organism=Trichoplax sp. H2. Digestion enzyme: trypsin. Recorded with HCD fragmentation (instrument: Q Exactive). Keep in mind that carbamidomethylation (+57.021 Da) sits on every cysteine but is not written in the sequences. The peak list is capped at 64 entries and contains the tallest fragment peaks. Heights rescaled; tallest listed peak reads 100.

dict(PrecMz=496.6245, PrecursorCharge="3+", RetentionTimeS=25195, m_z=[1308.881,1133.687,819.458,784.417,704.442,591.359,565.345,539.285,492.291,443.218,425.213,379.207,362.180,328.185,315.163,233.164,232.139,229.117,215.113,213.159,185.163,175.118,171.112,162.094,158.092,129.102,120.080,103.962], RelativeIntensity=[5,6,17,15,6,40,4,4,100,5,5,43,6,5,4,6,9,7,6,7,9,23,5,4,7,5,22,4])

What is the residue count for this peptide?
Residues: 14.

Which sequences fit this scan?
{"LGANSLLDLVIFGR": "99%"}

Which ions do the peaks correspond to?
* 175.118 = y1
* 232.139 = y2
* 379.207 = y3
* 492.291 = y4
* 591.359 = y5
* 704.442 = y6
* 171.112 = b2
* 443.218 = b5
* 784.417 = b8
* 158.092 = y1-NH3
* 215.113 = y2-NH3
* 362.180 = y3-NH3
* 425.213 = b5-H2O
* 539.285 = b6-NH3
* 185.163 = int(LV-CO)
* 213.159 = int(LV)
* 229.117 = int(LD)
* 315.163 = int(NSL)
* 328.185 = int(DLV)
* 120.080 = immonium F

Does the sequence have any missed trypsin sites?
No, none.

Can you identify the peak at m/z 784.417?
The peak at m/z 784.417 comes from b8, that is, the first 8 residues (LGANSLLD), charge 1+.

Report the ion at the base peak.
m/z 492.291, ion y4, the last 4 residues (IFGR), charge 1+.